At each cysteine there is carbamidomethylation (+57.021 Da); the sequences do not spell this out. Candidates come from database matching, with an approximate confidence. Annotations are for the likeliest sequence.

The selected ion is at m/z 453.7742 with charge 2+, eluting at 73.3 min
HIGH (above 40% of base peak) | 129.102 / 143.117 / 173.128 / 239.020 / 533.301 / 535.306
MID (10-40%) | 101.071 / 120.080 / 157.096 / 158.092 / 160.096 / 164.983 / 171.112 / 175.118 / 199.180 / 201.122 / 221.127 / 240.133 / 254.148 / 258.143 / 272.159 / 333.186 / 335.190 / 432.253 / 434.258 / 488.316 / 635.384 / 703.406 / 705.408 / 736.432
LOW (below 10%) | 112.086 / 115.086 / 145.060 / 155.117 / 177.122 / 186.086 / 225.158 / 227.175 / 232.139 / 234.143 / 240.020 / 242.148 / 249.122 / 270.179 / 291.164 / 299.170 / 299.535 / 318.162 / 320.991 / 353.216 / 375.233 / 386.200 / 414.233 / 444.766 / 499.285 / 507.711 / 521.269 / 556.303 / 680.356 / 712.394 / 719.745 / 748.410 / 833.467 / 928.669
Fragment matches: 175.118 y1 +R; 375.233 y3 +TV; 488.316 y4 +L; 635.384 y5 +F; 736.432 y6 +T; 171.112 b2 +GL; 272.159 b3 +T; 158.092 y1-NH3; 254.148 b3-H2O; 143.117 a2; 444.766 p-H2O²⁺; 112.086 Imm-R-NH3; 120.080 Imm-F
Candidate peptides:
1) GLTFLTVR [confident]
PTMs: none
Molecular formula: C42H71N11O11
Monoisotopic mass: 905.5335 Da
Bond coverage: 5 of 7
Species: Brugia malayi
Order not fixed by the main ion series: G1-L2, T6-V7

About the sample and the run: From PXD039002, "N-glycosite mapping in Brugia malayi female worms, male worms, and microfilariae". In terms of species, the sample is from Brugia malayi. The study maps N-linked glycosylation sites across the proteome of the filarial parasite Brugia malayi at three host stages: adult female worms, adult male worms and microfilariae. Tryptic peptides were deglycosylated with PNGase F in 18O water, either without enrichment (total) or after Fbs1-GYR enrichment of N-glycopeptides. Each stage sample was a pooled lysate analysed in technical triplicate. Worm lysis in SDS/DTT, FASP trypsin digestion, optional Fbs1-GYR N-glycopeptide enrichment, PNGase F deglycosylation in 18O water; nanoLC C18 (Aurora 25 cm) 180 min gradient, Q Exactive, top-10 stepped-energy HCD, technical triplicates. Sample details: material: whole worms; time: adult female; treatment: PNGase F deglycosylation in 18O water; extract: total tryptic peptides (no enrichment). Enzyme used for proteolysis: trypsin. MS instrument: Q Exactive | fragmentation: HCD.